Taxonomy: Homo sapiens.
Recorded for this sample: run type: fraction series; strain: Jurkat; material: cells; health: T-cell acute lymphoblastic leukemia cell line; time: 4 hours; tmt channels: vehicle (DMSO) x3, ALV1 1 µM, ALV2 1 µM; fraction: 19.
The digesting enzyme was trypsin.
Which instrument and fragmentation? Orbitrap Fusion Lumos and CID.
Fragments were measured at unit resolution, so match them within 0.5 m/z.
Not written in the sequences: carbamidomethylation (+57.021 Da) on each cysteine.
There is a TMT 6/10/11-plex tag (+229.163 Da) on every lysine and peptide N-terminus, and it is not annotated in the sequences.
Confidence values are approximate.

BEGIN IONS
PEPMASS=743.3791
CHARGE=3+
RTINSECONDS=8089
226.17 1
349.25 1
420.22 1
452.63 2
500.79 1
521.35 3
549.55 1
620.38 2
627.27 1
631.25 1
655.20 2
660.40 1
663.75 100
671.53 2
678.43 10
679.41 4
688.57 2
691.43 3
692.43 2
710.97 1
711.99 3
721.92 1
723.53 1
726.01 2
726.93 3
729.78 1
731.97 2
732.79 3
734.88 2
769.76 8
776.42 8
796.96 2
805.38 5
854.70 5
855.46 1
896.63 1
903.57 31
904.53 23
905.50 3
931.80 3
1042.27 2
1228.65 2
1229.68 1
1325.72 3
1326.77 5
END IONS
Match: VDFSPQPPYNYAVTASSR, probability 0.99
PTMs: only the fixed ones
Formula: C98[13C]4H151N24[15N]O31
Monoisotopic mass: 2227.1112 Da
Error: +1.9 ppm
Matched intensity: 72%
Protein's organism: Homo sapiens
Observed mass: 2227.115 Da
Marked peaks:
521.35  y5
691.43  y7
1228.65  y11
1325.72  y12
663.75  y12^2
678.43  b4
903.57  b6
769.76  b11^2
679.41  b4+i
692.43  y7+i
904.53  b6+i
1229.68  y11+i